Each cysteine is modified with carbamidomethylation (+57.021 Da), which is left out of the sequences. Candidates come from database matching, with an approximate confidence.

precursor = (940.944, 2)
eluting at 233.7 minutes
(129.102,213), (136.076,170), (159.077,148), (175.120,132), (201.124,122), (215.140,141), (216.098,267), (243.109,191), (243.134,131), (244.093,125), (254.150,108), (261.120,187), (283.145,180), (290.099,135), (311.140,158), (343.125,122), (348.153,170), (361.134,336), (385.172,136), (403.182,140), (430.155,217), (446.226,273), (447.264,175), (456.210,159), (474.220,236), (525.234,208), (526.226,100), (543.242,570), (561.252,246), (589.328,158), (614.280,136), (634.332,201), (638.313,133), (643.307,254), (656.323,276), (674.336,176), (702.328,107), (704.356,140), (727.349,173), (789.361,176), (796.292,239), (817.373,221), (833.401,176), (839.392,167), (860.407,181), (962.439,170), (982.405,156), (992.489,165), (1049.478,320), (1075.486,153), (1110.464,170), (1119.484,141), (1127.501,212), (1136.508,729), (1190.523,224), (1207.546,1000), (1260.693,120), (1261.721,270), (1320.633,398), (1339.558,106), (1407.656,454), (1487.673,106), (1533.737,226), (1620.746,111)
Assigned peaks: 159.077 = b2+, 201.124 = int. LS, 216.098 = int. SQ, 243.109 = y2-H2O+, 244.093 = y2-NH3+, 261.120 = y2+, 290.099 = int. SSD, 343.125 = b4-H2O+, 348.153 = y3+, 361.134 = b4+, 403.182 = int. SSDL, 446.226 = a5+, 456.210 = b5-H2O+, 474.220 = b5+, 525.234 = y9++, 543.242 = b6-H2O+, 561.252 = b6+, 589.328 = y5+, 656.323 = b7-H2O+, 674.336 = b7+, 704.356 = y6+, 833.401 = y7+, 962.439 = y8+, 1049.478 = y9+, 1119.484 = y10-NH3+, 1136.508 = y10+, 1190.523 = y11-NH3+, 1207.546 = y11+, 1320.633 = y12+, 1407.656 = y13+, 1533.737 = b15+, 1620.746 = b16+
ID: ASSDLSIASSEEDKLSQN
Estimated confidence: 99%
PTMs: none; Formula: C75H125N21O35; Calculated monoisotopic mass: 1879.8647 Da; Matched intensity: 61%; Organism: Homo sapiens; Neutral mass: 1879.873 Da; Order not fixed by the main ion series: A1-S2, S3-D4, K14-L15, Q17-N18

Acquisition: organism=Homo sapiens. Conditions of this sample: extract: multidrug inhibitor bead kinase enrichment; method: 2 m monolithic silica-C18 column, Q Exactive. The spectra were recorded with HCD fragmentation.